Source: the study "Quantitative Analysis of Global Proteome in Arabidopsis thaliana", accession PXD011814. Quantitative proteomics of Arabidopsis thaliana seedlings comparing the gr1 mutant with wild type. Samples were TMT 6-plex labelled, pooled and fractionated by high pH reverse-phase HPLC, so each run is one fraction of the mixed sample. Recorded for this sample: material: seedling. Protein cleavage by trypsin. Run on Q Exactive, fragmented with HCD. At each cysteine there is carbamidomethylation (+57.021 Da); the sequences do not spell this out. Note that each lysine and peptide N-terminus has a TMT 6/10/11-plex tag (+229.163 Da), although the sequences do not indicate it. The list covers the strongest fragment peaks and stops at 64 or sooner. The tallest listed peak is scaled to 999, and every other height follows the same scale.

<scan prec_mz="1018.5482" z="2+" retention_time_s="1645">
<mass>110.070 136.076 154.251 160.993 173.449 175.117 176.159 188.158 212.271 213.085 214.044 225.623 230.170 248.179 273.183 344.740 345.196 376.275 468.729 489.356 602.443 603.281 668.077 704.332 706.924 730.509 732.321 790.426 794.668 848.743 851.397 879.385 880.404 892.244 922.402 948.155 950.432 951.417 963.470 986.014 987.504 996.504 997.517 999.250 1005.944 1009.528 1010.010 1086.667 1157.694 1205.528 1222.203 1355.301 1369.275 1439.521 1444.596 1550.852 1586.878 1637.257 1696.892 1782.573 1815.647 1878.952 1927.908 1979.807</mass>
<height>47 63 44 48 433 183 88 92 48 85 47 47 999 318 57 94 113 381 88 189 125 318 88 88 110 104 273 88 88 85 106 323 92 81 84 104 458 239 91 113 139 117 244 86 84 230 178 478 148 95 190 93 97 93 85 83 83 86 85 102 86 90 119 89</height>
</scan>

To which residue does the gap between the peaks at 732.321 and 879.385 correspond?
The gap is 147.064, which matches phenylalanine (F), residue mass 147.068.

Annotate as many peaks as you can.
ion	m/z
y1+	376.275
y2+	489.356
y3+	602.443
y4+	730.509
y8+	1086.667
y9+	1157.694
b3+	603.281
b4+	732.321
b5+	879.385
b6+	950.432
a4+	704.332
a5+	851.397
p-H2O++	1009.528
cleaved tag	230.170

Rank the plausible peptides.
EEDEFAPTSAQLLK (near certain)

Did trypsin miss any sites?
No missed sites.

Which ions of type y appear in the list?
y1, y2, y3, y4, y8 and y9.

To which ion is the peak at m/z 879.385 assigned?
The peak at m/z 879.385 is the ion b5+, which here means the first 5 residues (EEDEF), charge 1+.